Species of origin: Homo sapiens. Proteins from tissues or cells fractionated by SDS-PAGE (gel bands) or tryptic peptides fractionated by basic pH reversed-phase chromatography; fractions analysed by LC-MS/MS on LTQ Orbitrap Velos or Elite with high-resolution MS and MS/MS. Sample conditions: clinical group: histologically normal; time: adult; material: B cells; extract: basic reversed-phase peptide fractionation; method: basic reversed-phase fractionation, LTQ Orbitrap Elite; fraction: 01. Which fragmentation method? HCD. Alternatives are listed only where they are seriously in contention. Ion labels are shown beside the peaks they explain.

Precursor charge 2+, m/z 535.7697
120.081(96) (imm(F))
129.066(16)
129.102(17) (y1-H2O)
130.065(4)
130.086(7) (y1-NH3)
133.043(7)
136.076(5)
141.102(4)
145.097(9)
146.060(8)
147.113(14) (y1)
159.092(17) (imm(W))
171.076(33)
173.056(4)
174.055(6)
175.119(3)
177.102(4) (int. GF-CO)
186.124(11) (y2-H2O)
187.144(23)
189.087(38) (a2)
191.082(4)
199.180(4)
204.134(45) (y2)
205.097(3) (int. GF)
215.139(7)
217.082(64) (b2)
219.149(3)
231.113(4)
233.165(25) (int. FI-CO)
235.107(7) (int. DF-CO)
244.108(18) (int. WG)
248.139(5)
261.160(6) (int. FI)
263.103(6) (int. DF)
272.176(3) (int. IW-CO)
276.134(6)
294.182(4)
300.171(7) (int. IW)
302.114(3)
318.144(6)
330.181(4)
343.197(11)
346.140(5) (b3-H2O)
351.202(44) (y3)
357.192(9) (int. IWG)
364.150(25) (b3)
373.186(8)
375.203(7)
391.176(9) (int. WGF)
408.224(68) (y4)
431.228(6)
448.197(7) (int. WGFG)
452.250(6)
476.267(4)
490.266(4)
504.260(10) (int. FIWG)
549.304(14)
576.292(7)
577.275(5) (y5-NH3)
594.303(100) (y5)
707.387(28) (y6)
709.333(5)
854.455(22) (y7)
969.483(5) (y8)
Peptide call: TDFIWGFGK
P(correct): 99%
Molecular formula: C53H71N11O13 | Calculated monoisotopic mass: 1069.5233 Da | Intensity explained: 75% | Neutral mass: 1069.525 Da | Residues whose order the peaks leave open: none